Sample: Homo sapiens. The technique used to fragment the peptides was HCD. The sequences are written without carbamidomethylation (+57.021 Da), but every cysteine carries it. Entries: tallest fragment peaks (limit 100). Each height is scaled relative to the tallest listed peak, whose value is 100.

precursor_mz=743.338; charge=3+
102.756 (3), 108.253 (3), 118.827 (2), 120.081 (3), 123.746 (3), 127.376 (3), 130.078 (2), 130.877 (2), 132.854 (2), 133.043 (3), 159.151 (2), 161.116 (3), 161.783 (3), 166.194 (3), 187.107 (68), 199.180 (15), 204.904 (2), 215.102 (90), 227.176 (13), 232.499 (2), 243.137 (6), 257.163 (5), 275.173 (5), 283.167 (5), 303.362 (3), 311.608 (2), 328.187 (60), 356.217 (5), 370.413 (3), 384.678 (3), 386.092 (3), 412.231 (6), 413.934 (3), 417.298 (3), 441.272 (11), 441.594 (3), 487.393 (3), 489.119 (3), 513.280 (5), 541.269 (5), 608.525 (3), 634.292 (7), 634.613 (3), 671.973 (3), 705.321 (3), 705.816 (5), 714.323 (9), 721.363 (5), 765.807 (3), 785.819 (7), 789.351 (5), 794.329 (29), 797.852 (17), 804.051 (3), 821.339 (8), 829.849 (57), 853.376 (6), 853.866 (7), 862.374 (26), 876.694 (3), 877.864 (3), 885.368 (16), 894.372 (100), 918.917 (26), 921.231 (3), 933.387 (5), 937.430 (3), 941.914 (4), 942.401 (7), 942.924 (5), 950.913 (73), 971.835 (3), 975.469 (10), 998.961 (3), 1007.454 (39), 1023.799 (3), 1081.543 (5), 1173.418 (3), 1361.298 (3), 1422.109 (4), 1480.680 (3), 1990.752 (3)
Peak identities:
- y2 +QK, 275.173
- y3 +H, 412.231
- y4 +T, 513.280
- y9, 1081.543
- y9²⁺, 541.269
- y12²⁺ +CAD, 714.323
- y13²⁺ +C, 794.329
- y14²⁺ +A, 829.849
- y15²⁺ +E, 894.372
- y16²⁺ +L, 950.913
- y17²⁺ +L, 1007.454
- y17³⁺, 671.973
- b2 +DV, 215.102
- b3 +L, 328.187
- b4 +L, 441.272
- y2-H2O, 257.163
- y12-H2O²⁺, 705.321
- y13-NH3²⁺, 785.819
- y14-CH4SO²⁺, 797.852
- y14-NH3²⁺, 821.339
- y15-CH4SO²⁺, 862.374
- y15-H2O²⁺, 885.368
- y16-CH4SO²⁺, 918.917
- y16-H2O²⁺, 941.914
- y16-NH3²⁺, 942.401
- a2, 187.107
- LL-CO internal, 199.180
- LL internal, 227.176
- LLE internal, 356.217
- Imm-C(cam), 133.043
Potential peptides:
- DVLLEACCADGHRM(+15.99)ATHQK	99%
Formula: C89H146N30O31S3 | Calculated mass: 2226.9932 Da | Protein's organism: Homo sapiens | Observed mass: 2226.992 Da